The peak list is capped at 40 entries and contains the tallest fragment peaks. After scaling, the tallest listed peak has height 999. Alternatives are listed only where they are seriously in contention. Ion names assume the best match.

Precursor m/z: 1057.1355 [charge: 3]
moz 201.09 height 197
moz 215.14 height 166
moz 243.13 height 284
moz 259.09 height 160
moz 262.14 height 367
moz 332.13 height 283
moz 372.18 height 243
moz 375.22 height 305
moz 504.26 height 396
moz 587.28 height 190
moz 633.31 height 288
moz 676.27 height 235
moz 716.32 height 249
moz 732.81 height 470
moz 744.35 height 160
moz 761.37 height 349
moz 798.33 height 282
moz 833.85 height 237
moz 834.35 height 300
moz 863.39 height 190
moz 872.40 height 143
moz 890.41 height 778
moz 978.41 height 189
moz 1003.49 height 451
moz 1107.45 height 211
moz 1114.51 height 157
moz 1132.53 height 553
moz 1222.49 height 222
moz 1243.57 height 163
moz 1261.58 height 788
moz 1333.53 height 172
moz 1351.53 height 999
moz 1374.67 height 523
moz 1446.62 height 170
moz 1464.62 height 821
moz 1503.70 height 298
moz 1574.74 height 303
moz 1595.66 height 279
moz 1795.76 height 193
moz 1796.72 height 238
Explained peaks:
| m/z | ion |
|---|---|
| 262.14 | y2+ |
| 375.22 | y3+ |
| 504.26 | y4+ |
| 633.31 | y5+ |
| 761.37 | y6+ |
| 890.41 | y7+ |
| 1003.49 | y8+ |
| 1132.53 | y9+ |
| 1261.58 | y10+ |
| 1374.67 | y11+ |
| 1503.70 | y12+ |
| 1574.74 | y13+ |
| 587.28 | b6+ |
| 716.32 | b7+ |
| 863.39 | b8+ |
| 978.41 | b9+ |
| 1107.45 | b10+ |
| 1222.49 | b11+ |
| 1351.53 | b12+ |
| 1464.62 | b13+ |
| 1595.66 | b14+ |
| 744.35 | y6-NH3+ |
| 872.40 | y7-H2O+ |
| 1243.57 | y10-H2O+ |
| 1333.53 | b12-H2O+ |
| 1446.62 | b13-H2O+ |
| 201.09 | AE internal |
| 215.14 | EL-CO internal |
| 243.13 | EL internal |
| 259.09 | EE internal |
| 332.13 | MAE internal |
| 372.18 | ELE internal |
Ranked matches:
* PVGFGEEFDEDELMAELEELEQEELDK - near certain
Formula: C137H205N29O55S
Monoisotopic mass: 3168.3857 Da
Error: -0.3 ppm
Bond coverage: 20 of 26
Protein: Charged multivesicular body protein 4b (CHMP4B, Q9H444)
Location: 152-178

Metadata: The sample was taken from Homo sapiens. Sample conditions: strain: HEK293T; material: virus-like particles; genotype: GAG-FADD bait. The protease here was trypsin. The data were collected using HCD fragmentation.